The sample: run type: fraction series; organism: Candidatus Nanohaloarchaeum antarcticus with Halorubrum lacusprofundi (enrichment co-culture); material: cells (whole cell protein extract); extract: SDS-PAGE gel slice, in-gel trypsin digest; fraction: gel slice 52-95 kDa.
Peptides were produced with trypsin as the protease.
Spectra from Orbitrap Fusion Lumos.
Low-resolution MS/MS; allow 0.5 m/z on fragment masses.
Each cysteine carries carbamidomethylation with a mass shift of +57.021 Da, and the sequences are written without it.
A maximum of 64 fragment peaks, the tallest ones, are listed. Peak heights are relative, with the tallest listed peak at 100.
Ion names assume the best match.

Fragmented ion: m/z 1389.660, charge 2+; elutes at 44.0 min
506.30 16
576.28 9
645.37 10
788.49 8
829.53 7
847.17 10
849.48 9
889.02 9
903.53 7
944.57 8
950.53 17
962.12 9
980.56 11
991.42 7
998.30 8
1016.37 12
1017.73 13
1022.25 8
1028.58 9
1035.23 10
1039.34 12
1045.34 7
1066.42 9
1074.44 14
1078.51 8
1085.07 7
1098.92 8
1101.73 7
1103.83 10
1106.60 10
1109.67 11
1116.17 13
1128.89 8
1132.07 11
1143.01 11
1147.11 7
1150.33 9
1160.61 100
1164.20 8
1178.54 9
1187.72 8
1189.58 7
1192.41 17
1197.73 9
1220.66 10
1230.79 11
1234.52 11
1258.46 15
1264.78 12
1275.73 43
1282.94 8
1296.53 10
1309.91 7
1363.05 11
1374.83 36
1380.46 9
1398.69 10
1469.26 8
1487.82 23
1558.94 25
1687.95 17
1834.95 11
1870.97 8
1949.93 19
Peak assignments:
506.30  y4
950.53  y8
1160.61  y10
1275.73  y11
1374.83  y12
1487.82  y13
1558.94  y14
1687.95  y15
1834.95  y16
1949.93  y17
1132.07  y20(2+)
645.37  b5
829.53  b7
944.57  b8
1220.66  b10
Matches:
  WTDLEALDFEALVDPLNQSDTTER, confident
Formula: C121H184N30O45 | Theoretical neutral mass: 2777.3032 Da | Matched intensity: 43% | Bond coverage: 12 of 23 | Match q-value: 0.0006